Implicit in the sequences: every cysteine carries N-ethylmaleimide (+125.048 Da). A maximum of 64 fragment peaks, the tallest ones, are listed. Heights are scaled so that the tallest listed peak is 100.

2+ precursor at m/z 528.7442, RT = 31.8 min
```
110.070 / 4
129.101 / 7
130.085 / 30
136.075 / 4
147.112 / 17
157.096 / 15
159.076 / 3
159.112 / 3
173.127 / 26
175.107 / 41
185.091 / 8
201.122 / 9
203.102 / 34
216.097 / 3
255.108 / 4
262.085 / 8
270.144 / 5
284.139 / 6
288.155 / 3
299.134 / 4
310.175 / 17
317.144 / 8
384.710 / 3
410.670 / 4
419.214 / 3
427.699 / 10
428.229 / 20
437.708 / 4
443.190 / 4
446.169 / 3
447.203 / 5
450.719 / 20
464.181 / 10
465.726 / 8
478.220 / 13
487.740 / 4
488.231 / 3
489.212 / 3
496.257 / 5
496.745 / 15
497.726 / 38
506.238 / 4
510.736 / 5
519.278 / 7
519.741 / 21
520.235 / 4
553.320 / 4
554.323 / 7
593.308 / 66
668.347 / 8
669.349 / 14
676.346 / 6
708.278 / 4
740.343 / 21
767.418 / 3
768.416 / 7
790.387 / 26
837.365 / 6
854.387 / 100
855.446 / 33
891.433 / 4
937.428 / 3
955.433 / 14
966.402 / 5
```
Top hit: TTNM[Oxidation]PWYK
Chance of being right: 99%
Modified residues: oxidation on M4 | Chemical formula: C48H69N11O14S | Monoisotopic mass: 1055.4746 Da | Bonds covered: 7 of 7 | Observed mass: 1055.474 Da | Specificity: one end was not made by the enzyme
Assignments: [(129.10, "y1-H2O"), (130.09, "y1-NH3"), (136.08, "immonium Y"), (147.11, "y1"), (175.11, "a2"), (185.09, "b2-H2O"), (203.10, "b2"), (216.10, "internal-TN"), (262.09, "internal-NM[Oxidation]"), (284.14, "internal-PW"), (299.13, "b3-H2O"), (310.18, "y2"), (317.14, "b3"), (427.70, "y6++"), (446.17, "b4-H2O"), (447.20, "internal-PWY"), (464.18, "b4"), (478.22, "y7++"), (496.26, "y3"), (496.75, "p-CH4SO++"), (519.74, "p-H2O++"), (520.24, "p-NH3++"), (593.31, "y4"), (676.35, "y5-CH4SO"), (740.34, "y5"), (790.39, "y6-CH4SO"), (837.37, "y6-NH3"), (854.39, "y6"), (891.43, "y7-CH4SO"), (937.43, "y7-H2O"), (955.43, "y7")]

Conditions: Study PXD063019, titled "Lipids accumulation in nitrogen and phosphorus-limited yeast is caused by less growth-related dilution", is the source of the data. The study's record names Yarrowia lipolytica and Rhodotorula toruloides. The sample: strain: IFO0880; material: cells; method: label-free data-dependent acquisition, Orbitrap Fusion Lumos. Cleaved with trypsin. Acquired with HCD fragmentation.